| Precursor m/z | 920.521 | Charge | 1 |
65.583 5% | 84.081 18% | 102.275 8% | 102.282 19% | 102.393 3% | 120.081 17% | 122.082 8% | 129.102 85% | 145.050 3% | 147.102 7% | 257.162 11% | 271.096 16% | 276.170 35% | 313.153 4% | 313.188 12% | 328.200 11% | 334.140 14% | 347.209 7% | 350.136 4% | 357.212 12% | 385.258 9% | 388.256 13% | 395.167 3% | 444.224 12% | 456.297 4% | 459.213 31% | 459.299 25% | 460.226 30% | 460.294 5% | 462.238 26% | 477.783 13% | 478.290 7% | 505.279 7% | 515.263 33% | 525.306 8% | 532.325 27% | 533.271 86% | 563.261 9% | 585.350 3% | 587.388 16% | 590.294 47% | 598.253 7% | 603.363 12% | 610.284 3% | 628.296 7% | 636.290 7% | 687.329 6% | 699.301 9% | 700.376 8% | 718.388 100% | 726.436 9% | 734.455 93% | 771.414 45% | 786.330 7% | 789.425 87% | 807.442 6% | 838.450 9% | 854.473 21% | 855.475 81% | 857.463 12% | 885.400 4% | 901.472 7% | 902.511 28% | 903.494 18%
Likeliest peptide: ADFKAGKAL
Probability correct: 99%
Other contenders: none found
Mods: none
Monoisotopic mass: 919.5127 Da
Intensity explained: 57%
Protein's organism: Homo sapiens
Peaks accounted for:
84.08  Imm-K-NH3
120.08  Imm-F
257.16  internal KAG
276.17  internal FK
328.20  internal AGKA
334.14  b3
347.21  internal FKA
385.26  internal KAGK
388.26  y4
444.22  b4-H2O
462.24  b4
505.28  a5
515.26  b5-H2O
533.27  b5
587.39  y6
590.29  b6
700.38  b7-H2O
718.39  b7
734.46  y7
771.41  b8-H2O
789.43  b8
902.51  prec-H2O
903.49  prec-NH3

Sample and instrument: Sample organism: Homo sapiens. Conditions of this sample: strain: HMy2.C1R transfected with HLA-B*40:02; material: B lymphoblastoid cells; extract: HLA class I-bound peptides (W6/32 immunoaffinity, acid elution). The experiment did not involve protease digestion of the sample. These are HCD spectra acquired on Q Exactive.